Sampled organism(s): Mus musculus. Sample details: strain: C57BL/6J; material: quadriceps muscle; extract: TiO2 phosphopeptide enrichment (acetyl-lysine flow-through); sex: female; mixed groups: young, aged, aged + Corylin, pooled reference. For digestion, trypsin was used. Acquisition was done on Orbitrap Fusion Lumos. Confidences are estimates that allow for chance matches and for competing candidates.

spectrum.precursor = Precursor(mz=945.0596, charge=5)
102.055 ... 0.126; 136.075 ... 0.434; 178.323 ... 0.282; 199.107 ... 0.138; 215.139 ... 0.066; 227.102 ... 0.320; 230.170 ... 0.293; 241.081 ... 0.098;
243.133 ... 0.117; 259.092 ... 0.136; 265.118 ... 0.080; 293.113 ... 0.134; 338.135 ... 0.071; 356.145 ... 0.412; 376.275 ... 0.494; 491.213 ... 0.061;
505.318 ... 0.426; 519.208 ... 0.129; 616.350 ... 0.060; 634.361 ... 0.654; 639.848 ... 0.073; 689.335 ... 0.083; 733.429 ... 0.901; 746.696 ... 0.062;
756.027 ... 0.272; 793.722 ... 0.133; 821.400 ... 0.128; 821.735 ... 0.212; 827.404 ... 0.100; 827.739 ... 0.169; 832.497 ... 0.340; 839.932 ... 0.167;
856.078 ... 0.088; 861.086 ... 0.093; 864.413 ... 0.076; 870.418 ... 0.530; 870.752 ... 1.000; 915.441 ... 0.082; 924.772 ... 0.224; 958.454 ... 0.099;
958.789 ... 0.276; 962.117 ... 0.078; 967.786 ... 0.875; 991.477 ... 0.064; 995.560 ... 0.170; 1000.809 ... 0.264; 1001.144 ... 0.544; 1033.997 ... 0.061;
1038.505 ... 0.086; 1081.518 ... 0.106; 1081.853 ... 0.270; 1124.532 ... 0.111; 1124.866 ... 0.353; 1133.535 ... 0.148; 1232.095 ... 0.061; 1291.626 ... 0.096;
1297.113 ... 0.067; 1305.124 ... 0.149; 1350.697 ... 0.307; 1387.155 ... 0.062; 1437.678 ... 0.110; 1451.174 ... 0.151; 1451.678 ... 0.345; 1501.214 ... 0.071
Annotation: y1 +K[TMT6plex] at 376.275, y2 +E at 505.318, y3 +E at 634.361, y4 +V at 733.429, y5 +V at 832.497, y6 +Y at 995.560, y9 +PEE at 1350.697, b9^2+ at 639.848, b12^2+ +ERD at 839.932, b15^3+ +EEE at 689.335, b17^2+ +AE at 1133.535, b17^3+ at 756.027, b18^3+ +I at 793.722, b19^3+ +T at 827.404, b20^2+ +E at 1305.124, b20^3+ at 870.418, b21^3+ +Y at 924.772, b22^2+ +E at 1451.174, b22^3+ at 967.786, b23^3+ +V at 1000.809, b24^3+ +L at 1038.505, b25^3+ +E at 1081.518, b26^3+ +E at 1124.532, y3-H2O at 616.350, b19-NH3^2+ at 1232.095, int EP-CO at 199.107, int IT at 215.139, int EP at 227.102, int EE-H2O at 241.081, int EI at 243.133, int EE at 259.092, int EY-CO at 265.118, int EY at 293.113, int EEP-H2O at 338.135, int EEP at 356.145, int PEEY at 519.208, immonium E at 102.055, immonium Y at 136.075, tag ion at 230.170, b19^3+ isotope at 827.739, b20^3+ isotope at 870.752, b23^3+ isotope at 1001.144, b25^3+ isotope at 1081.853, b26^3+ isotope at 1124.866, b22^2+ isotope at 1451.678
Suggested sequence: [TMT6plex]-VSVSVYREEERDEEEAEITEYEVLEEPEEYVVEEK[TMT6plex] (prob. 99%)
PTMs: a TMT 6/10/11-plex tag on the N-terminus and a TMT 6/10/11-plex tag on K35
Chemical formula: C200[13C]8H320N44[15N]2O78
Precursor error: -1.7 ppm
Share of listed intensity explained: 85%
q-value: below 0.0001
Protein's organism: Mus musculus
Neutral mass: 4720.262 Da
Stretches of unproven order: V1-E9, E10-D12, A16-E17, P27-E29